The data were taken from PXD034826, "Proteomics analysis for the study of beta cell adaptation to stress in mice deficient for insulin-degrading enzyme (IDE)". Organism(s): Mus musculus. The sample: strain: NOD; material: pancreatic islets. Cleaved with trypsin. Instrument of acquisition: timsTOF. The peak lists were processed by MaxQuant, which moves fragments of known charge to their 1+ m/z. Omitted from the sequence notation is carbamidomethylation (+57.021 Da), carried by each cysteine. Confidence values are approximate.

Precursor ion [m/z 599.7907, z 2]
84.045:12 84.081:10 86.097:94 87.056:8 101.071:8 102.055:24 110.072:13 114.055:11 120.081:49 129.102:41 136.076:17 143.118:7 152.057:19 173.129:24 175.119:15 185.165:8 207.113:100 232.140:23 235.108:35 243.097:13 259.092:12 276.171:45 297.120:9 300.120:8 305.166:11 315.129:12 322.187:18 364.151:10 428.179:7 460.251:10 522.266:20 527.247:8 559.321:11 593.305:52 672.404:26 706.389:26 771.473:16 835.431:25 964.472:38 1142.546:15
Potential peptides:
  SFEEIAAEFR (99%)
Chemical formula: C54H79N13O18
Theoretical neutral mass: 1197.5666 Da
Error: +0.2 ppm
Explained intensity: 58%
Source protein: Solute carrier family 2, facilitated glucose transporter member 2 (Slc2a2, P14246)
Residues the ladder does not order: S1-F2, A7-E8
Ion assignments:
207.113  a2
86.097  immonium L/I
593.305  y5
120.081  immonium F
964.472  y8
235.108  b2
706.389  y6
835.431  y7
102.055  immonium E
522.266  y4
322.187  y2
175.119  y1
84.045  immonium E-H2O
259.092  int EE
364.151  b3